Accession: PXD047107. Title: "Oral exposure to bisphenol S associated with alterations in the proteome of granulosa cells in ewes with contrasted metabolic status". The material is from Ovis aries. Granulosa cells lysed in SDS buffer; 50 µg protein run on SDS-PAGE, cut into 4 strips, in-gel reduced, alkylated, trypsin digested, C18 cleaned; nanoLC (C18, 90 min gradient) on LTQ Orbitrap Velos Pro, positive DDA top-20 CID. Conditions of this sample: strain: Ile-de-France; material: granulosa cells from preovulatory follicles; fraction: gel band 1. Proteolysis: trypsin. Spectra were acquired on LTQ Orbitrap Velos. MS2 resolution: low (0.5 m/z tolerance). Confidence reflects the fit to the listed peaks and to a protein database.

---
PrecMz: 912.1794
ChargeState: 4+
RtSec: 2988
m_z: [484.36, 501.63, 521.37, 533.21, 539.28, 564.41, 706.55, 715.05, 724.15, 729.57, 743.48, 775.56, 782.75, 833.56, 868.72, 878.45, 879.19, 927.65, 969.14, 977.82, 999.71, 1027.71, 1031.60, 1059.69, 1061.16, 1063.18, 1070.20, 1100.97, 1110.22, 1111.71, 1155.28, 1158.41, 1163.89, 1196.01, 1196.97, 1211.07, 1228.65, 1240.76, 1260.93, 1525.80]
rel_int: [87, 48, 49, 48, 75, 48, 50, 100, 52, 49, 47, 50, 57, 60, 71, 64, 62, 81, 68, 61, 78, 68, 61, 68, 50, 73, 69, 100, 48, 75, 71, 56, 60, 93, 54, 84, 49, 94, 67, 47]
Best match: LRVDKNSWQEGDTYAC[+57.0215]VVM[+15.9949]HEALHNHYTQK (probable, 90%)
Calculated monoisotopic mass: 3644.6889 Da
Intensity explained: 31%
Bonds covered: 10 of 29
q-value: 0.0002
Order taken from the database: L1-D4, K5-W8, G11-D12, T13-Y14, A15-H20, A22-L23, H24-H26, Y27-K30
Ions assigned:
* 539.28 = y4
* 927.65 = y7
* 1111.71 = y9
* 1240.76 = y10
* 977.82 = y16++
* 1196.01 = y20++
* 484.36 = b4
* 999.71 = b8
* 564.41 = b9++
* 715.05 = b12++